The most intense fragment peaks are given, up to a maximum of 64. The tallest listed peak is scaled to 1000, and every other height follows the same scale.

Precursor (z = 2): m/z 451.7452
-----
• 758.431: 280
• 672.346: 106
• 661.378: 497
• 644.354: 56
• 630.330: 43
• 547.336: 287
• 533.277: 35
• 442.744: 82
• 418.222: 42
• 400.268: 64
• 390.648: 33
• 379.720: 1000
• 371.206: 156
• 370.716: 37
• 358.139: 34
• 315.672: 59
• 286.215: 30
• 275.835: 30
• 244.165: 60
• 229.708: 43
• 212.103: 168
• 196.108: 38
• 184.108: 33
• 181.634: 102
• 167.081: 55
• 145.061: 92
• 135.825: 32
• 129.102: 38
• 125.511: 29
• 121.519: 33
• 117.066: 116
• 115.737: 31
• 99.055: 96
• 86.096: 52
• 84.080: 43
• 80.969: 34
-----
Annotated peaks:
| m/z | ion |
|---|---|
| 379.720 | y6++ |
| 661.378 | y5 |
| 547.336 | y4 |
| 758.431 | y6 |
| 212.103 | int PN |
| 371.206 | y6-NH3++ |
| 117.066 | a2 |
| 145.061 | b2 |
| 442.744 | precursor-H2O++ |
| 400.268 | y3 |
| 244.165 | y2 |
| 644.354 | y5-NH3 |
| 84.080 | imm. K-NH3 |
| 418.222 | int NFR |
| 129.102 | y1-H2O |
| 184.108 | int PN-CO |
Call: GSPNFRPK
How sure: 99%
Mods: none
Molecular formula: C40H63N13O11
Precursor mass error: -1.3 ppm
Intensity explained: 76%
Bonds covered: 5 of 7
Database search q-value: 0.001
Observed mass: 901.476 Da

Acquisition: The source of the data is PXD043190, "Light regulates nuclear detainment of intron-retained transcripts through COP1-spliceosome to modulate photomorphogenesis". The sample is from Arabidopsis thaliana. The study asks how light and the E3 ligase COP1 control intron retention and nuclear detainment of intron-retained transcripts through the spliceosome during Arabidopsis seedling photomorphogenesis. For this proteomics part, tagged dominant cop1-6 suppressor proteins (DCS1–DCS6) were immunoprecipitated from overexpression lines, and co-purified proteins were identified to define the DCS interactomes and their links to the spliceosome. Proteolytic enzyme: trypsin. The fragmentation method was HCD, and the measurements were made on Orbitrap Fusion.